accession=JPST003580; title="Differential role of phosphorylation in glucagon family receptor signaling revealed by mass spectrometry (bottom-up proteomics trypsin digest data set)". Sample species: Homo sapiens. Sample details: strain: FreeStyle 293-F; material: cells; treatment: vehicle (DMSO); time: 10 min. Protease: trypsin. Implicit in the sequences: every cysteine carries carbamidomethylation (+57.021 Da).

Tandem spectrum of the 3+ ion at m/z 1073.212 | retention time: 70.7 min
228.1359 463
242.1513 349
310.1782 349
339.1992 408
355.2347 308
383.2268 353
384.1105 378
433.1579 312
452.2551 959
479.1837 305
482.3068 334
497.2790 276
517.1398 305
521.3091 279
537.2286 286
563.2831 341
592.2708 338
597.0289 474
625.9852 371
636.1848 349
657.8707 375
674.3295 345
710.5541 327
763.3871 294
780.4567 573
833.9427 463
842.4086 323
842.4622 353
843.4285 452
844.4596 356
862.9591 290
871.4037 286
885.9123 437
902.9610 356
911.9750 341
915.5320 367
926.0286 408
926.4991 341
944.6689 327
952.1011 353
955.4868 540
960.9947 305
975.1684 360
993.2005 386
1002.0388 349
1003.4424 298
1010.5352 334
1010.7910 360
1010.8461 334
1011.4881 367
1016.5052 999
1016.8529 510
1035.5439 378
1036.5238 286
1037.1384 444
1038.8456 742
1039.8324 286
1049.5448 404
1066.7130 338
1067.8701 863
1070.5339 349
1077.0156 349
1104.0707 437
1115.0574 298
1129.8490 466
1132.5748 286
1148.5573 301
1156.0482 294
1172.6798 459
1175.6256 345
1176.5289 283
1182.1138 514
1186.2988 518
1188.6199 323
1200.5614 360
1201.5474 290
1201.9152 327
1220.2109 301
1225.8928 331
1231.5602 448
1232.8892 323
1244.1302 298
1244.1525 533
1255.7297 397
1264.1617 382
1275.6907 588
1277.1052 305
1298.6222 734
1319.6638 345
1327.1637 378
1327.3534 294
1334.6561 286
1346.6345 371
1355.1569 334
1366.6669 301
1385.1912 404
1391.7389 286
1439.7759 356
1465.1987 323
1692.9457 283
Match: GLPQLGTLGAGNHYAEIQVVDEIFNEYAAK [very likely, 90%]
Elemental formula: C145H221N37O46; Calculated mass: 3216.6091 Da; Matched intensity: 16%; Bonds covered: 9 of 29; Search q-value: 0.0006; Protein match: RNA-splicing ligase RtcB homolog (RTCB, Q9Y3I0); Order taken from the database: G1-L2, P3-L5, G6-L8, G9-I17, Q18-V19, V20-E22, F24-E26, A28-K30
Annotation: 452.2551: y4+, 563.2831: y5-H2O+, 763.3871: y13++, 780.4567: b8+, 842.4086: y7+, 955.4868: y8+, 1016.5052: y28+++, 1188.6199: b23++, 1298.6222: y11+, 1346.6345: y25-NH3++, 1355.1569: y25++, 1465.1987: b27++